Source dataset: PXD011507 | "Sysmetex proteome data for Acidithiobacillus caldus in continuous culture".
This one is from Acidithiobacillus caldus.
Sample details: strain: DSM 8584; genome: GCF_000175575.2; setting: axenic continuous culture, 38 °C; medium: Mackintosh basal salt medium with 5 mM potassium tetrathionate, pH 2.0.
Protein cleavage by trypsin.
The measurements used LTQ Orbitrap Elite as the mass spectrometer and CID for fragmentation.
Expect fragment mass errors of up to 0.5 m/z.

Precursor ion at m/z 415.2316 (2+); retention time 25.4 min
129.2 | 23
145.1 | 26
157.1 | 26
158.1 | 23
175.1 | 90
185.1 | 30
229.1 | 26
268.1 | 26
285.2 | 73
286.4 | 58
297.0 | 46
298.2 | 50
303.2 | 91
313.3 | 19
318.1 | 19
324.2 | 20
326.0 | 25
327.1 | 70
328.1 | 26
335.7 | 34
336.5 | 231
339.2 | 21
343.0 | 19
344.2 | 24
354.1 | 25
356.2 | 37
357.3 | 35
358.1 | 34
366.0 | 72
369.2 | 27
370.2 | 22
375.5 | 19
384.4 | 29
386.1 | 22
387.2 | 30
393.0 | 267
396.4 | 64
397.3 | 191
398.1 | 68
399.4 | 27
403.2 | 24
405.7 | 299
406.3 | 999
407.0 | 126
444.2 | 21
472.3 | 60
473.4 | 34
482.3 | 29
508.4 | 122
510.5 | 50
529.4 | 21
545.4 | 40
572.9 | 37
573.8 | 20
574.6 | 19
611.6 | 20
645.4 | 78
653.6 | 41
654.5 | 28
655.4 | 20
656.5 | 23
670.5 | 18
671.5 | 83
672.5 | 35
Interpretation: QGVEIQR (medium)
Neutral mass: 828.449 Da
Peak labels: 175.1 -> y1, 268.1 -> b3-NH3, 303.2 -> y2, 397.3 -> b4-NH3, 398.1 -> b4-NH3 isotope, 406.3 -> precursor-H2O^2+, 545.4 -> y4